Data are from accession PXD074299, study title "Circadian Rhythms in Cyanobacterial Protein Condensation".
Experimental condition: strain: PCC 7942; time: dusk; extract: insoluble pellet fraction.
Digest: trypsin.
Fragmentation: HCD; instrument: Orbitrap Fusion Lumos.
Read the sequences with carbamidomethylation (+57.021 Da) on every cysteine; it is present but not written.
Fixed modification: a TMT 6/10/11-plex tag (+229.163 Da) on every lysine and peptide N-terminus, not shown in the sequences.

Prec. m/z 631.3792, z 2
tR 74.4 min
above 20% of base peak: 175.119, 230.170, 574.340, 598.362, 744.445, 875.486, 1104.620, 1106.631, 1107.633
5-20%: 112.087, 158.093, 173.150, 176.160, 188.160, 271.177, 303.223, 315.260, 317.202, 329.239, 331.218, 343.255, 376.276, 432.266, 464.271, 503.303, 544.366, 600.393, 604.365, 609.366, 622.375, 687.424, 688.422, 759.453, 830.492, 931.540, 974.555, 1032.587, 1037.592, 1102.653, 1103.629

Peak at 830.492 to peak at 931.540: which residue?
Observed difference: 101.048. Matching residue: threonine (T). Residue mass: 101.048.

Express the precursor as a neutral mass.
The m/z less the proton mass (1.00728), all multiplied by 2, is 1260.744 Da.

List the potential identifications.
1. TTAALGMVLR (prob. 99%)

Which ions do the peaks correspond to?
R-NH3 immonium = 112.09 | y1-NH3 = 158.09 | y1 = 175.12 | tag ion = 230.17 | y2-NH3 = 271.18 | a1 = 303.22 | b1 = 331.22 | b2 = 432.27 | b3 = 503.30 | b4 = 574.34 | parent-H2O(2+) = 622.38 | b5 = 687.42 | y6 = 688.42 | b6 = 744.45 | y7 = 759.45 | y8 = 830.49 | b7 = 875.49 | y9 = 931.54 | b8 = 974.56

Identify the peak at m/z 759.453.
The m/z 759.453 peak is y7, meaning the last 7 residues (ALGMVLR), charge 1+.

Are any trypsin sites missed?
No, none.